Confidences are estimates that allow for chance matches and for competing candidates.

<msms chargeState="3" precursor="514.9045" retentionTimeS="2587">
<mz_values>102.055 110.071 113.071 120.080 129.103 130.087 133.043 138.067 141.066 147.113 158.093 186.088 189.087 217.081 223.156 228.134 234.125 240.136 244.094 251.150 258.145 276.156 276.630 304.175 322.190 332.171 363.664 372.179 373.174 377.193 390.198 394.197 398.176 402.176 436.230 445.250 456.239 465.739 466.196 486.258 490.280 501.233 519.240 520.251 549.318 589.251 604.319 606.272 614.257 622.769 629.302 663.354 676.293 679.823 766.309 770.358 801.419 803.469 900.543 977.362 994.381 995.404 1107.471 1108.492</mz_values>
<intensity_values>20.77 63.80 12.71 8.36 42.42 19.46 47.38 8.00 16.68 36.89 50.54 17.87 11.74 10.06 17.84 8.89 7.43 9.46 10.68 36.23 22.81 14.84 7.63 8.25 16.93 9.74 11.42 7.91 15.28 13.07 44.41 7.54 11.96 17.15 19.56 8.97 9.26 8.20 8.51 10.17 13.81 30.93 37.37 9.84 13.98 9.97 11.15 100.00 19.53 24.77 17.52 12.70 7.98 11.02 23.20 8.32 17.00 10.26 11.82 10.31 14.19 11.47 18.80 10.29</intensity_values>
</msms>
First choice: NALHINNC[Carbamidomethyl]SENEK (prob. 0.99)
PTMs: carbamidomethylation on C8; Monoisotopic mass: 1541.6893 Da; Mass error: +1.6 ppm; Share of listed intensity explained: 71%; Bonds covered: 11 of 12; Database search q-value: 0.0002; Source protein: Mitochondrial translation factor ATP22 (ATP22, P50273); Order taken from the database: N1-A2
Peak assignments:
102.055 imm(E)
110.071 imm(H)
129.103 y1-H2O+
130.087 y1-NH3+
133.043 imm(C(cam))
147.113 y1+
158.093 a2+
186.088 b2+
189.087 internal SE-CO
217.081 internal SE
223.156 internal LH-CO
228.134 internal IN
244.094 internal EN
251.150 internal LH
258.145 y2-H2O+
276.156 y2+
322.190 internal ALH
373.174 y3-NH3+
390.198 y3+
436.230 b4+
501.233 y4-H2O+
519.240 y4+
549.318 b5+
589.251 y5-NH3+
606.272 y5+
614.257 y10-NH3++
622.769 y10++
663.354 b6+
766.309 y6+
977.362 y8-NH3+
994.381 y8+
1107.471 y9+

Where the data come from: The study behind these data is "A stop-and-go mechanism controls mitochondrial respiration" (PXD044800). The sample was taken from Saccharomyces cerevisiae. Recorded for this sample: material: mitochondria. Protease: trypsin. MS instrument: Orbitrap Exploris 480.